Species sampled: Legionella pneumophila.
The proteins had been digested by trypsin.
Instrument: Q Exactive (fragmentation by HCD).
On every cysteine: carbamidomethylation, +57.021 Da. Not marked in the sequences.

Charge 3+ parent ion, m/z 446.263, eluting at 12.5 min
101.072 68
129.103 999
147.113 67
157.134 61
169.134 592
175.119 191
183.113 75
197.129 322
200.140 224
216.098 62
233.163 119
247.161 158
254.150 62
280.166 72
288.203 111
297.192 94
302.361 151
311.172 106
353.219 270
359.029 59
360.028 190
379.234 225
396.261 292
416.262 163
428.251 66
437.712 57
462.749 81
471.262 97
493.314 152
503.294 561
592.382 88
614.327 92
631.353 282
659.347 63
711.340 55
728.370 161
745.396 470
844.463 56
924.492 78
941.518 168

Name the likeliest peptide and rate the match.
- AKPVPVNQSQLR [fairly confident]

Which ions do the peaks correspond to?
169.134 is internal PV-CO, 503.294 is y4, 745.396 is y6, 197.129 is internal PV, 396.261 is b4, 631.353 is y5, 379.234 is b4-NH3, 200.140 is b2, 175.119 is y1, 941.518 is y8, 416.262 is y3, 728.370 is y6-NH3, 247.161 is b5^2+, 493.314 is b5, 288.203 is y2, 311.172 is internal PVN, 471.262 is y8^2+, 297.192 is b3, 614.327 is y5-NH3, 592.382 is b6, 462.749 is y8-NH3^2+, 924.492 is y8-NH3, 183.113 is b2-NH3, 280.166 is b3-NH3, 101.072 is imm(Q), 216.098 is internal QS, 844.463 is y7

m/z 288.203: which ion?
m/z 288.203 is due to y2, that is, the last 2 residues (LR), charge 1+.